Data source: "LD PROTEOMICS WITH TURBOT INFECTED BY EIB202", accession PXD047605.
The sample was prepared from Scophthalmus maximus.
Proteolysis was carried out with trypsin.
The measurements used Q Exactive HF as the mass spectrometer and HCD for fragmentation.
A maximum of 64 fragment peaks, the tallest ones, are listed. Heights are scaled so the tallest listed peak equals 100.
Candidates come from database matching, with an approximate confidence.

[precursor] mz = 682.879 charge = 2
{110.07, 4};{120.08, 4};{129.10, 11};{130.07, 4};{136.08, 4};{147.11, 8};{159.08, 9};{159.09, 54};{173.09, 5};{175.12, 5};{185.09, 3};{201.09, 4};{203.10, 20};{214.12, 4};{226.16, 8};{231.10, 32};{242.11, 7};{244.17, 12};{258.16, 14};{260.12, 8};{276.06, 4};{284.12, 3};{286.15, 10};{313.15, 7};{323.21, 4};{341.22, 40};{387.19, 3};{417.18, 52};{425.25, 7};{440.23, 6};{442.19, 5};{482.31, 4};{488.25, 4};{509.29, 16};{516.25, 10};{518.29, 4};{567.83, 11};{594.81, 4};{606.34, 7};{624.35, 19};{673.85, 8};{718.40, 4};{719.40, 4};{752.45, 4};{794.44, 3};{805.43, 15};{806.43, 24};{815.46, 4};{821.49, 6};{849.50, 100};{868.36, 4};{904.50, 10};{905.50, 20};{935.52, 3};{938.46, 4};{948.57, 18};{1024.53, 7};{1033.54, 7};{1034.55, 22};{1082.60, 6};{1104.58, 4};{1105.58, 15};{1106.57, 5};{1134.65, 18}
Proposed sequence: TEWVPKPWPPK (0.90)
Modified residues: none | Explained intensity: 64% | Bonds covered: 8 of 10 | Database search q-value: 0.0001 | Residues whose order the peaks leave open: T1-E2, P7-W8
Explained peaks: y1 147.11, y2 244.17, y3 341.22, y5 624.35, y6 752.45, y7 849.50, y7^2 425.25, y8 948.57, y9 1134.65, y9^2 567.83, b2 231.10, b3 417.18, b4 516.25, b8 1024.53, y1-18 129.10, y2-18 226.16, y3-18 323.21, y4-18 509.29, a2 203.10, a4 488.25, internal WV-28 258.16, internal WV 286.15, internal PKPWP 606.34, imm(W) 159.09
Likely co-fragmented peptide: TGTAEVSSILEEK, charge 2, m/z 682.35; its peaks: b2 159.08, b3 260.12, y6 718.40, y7 805.43, y8 904.50, y9 1033.54, y10 1104.58